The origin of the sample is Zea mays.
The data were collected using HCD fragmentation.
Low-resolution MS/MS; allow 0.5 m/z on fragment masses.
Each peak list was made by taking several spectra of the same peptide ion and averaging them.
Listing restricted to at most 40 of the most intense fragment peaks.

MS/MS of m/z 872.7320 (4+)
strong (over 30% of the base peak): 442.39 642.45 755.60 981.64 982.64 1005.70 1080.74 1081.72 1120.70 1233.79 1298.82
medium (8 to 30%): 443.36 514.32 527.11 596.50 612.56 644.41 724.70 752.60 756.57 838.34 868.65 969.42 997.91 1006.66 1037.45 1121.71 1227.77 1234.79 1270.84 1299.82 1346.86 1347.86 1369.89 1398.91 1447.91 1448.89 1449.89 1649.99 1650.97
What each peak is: [(442.39, "y4"), (642.45, "y6 +AE"), (755.60, "y7 +I"), (868.65, "y8 +L"), (1005.70, "y9 +H"), (1120.70, "y10 +D"), (1233.79, "y11 +L"), (1346.86, "y12 +L"), (1447.91, "y13 +T"), (724.70, "y13++"), (838.34, "y15++ +NL"), (969.42, "y17++ +DF"), (997.91, "y18++ +G"), (596.50, "b5"), (752.60, "b7 +GV"), (981.64, "b9 +ND"), (1080.74, "b10 +V"), (1227.77, "b11 +F"), (1298.82, "b12 +A"), (1649.99, "b16-NH3"), (1270.84, "a12"), (1369.89, "a13"), (443.36, "y4 iso1"), (756.57, "y7 iso1"), (982.64, "b9 iso1"), (1006.66, "y9 iso1"), (1081.72, "b10 iso1"), (1121.71, "y10 iso1"), (1234.79, "y11 iso1"), (1299.82, "b12 iso1"), (1347.86, "y12 iso1"), (1448.89, "y13 iso1"), (1650.97, "b16-NH3 iso1")]
Peptide matches: {"RLVQVGVNDVFAVPGDFNLTLLDHLIAEPGLR": "almost certain, 99%"}
Modifications: none; Monoisotopic mass: 3486.8987 Da; Intensity explained: 89%; Order taken from the database: R1-V5, G6-V7, N8-D9, V13-P14, D16-F17, N18-L19, A27-E28, P29-R32